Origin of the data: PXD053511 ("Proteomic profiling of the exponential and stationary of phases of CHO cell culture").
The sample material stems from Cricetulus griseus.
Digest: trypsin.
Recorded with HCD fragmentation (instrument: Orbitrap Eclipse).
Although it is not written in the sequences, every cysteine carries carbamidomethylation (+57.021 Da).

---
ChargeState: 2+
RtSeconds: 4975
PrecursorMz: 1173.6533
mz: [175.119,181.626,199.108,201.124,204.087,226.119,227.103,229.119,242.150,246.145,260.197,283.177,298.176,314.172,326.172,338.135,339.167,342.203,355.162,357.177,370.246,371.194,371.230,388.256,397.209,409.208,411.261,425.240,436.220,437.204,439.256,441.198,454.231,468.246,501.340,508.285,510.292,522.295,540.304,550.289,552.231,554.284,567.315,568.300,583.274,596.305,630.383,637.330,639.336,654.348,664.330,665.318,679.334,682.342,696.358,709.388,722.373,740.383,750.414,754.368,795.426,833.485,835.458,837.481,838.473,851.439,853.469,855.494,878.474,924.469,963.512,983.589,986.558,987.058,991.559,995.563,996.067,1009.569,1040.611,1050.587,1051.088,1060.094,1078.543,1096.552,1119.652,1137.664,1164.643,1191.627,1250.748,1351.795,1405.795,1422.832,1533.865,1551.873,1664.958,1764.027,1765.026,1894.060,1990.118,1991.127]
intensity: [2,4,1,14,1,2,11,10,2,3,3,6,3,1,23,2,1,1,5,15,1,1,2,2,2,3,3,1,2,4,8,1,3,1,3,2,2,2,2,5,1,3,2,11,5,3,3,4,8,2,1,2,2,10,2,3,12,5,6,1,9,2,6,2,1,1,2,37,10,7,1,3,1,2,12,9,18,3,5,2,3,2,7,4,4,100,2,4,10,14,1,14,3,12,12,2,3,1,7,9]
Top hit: DIQPEVLEATIPGKPGAELQLK [99%]
Modified residues: none
Monoisotopic mass: 2345.2842 Da
Intensity explained: 80%
Bonds covered: 17 of 21
Neutral mass: 2345.292 Da
Order taken from the database: D1-I2, P15-A17, L21-K22
Marked peaks:
int. PE-CO: 199.108
a2+: 201.124
int. QP: 226.119
int. PE: 227.103
b2+: 229.119
int. IQ: 242.150
y2+: 260.197
int. PGK: 283.177
int. LEA: 314.172
int. PEV: 326.172
b3-H2O+: 339.167
int. EVL: 342.203
int. QPE: 355.162
b3+: 357.177
y3-H2O+: 370.246
int. ELQ: 371.194
y3-NH3+: 371.230
y3+: 388.256
b4-H2O+: 436.220
b4-NH3+: 437.204
int. PEVL: 439.256
b4+: 454.231
int. IQPE: 468.246
y4+: 501.340
int. PGKPGA: 508.285
int. PEVLE: 568.300
b5+: 583.274
int. PGAELQ: 596.305
y5+: 630.383
int. PEVLEA: 639.336
a6+: 654.348
b6-H2O+: 664.330
b6-NH3+: 665.318
b6+: 682.342
b7+: 795.426
y8-H2O+: 837.481
y8-NH3+: 838.473
y8+: 855.494
b8+: 924.469
y9+: 983.589
y19-H2O++: 986.558
y19-NH3++: 987.058
y19++: 995.563
y19++ iso1: 996.067
y10+: 1040.611
y20-H2O++: 1050.587
y20-NH3++: 1051.088
b10-H2O+: 1078.543
b10+: 1096.552
y11-H2O+: 1119.652
y11+: 1137.664
parent-H2O++: 1164.643
b11-H2O+: 1191.627
y12+: 1250.748
y13+: 1351.795
y14-NH3+: 1405.795
y14+: 1422.832
y15-H2O+: 1533.865
y15+: 1551.873
y16+: 1664.958
y17+: 1764.027
y17+ iso1: 1765.026
y19+: 1990.118
y19+ iso1: 1991.127